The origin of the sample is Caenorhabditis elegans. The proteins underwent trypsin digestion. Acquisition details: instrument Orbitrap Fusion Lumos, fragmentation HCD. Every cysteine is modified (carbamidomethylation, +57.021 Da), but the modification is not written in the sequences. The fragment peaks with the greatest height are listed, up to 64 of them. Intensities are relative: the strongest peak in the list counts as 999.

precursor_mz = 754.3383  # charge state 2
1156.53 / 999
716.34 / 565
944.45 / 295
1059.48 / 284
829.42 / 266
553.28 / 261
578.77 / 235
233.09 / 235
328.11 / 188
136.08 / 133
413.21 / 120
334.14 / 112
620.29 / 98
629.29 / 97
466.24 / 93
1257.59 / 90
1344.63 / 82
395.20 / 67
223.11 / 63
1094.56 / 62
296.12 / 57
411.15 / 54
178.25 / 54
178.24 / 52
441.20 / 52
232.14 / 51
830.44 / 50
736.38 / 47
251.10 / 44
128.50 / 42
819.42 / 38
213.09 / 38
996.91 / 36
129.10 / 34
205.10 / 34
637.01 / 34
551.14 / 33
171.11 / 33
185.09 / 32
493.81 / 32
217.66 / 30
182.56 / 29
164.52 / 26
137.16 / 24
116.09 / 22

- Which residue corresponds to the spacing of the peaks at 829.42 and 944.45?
  They sit 115.03 apart, and that matches aspartate (D) (residue mass 115.03).

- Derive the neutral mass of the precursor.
  With 1.00728 as the proton mass, (m/z − 1.00728) × 2 = 1506.662 Da.

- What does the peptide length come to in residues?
  Residue count: 13.

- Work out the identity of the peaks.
  232.14 [y2 +GR], 466.24 [y4 +AY], 553.28 [y5 +S], 716.34 [y6 +Y], 829.42 [y7 +I], 944.45 [y8 +D], 1059.48 [y9 +D], 1156.53 [y10 +P], 578.77 [y10^2], 1257.59 [y11 +T], 629.29 [y11^2], 1344.63 [y12 +S], 251.10 [b2 +YS], 620.29 [y11-H2O^2], 233.09 [b2-H2O], 334.14 [b3-H2O], 223.11 [a2], 185.09 [PD-CO internal], 213.09 [PD internal], 328.11 [PDD internal], 441.20 [PDDI internal], 136.08 [Y immonium]

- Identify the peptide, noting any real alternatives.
  YSTPDDIYSAYGR [very strong, 99%]

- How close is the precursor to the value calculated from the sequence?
  Calc. m/z 754.3386, error -0.4 ppm.

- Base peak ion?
  m/z 1156.53 is y10: the last 10 residues (PDDIYSAYGR), charge 1+.

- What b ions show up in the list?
  b2.

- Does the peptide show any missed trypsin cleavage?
  Missed cleavages: none.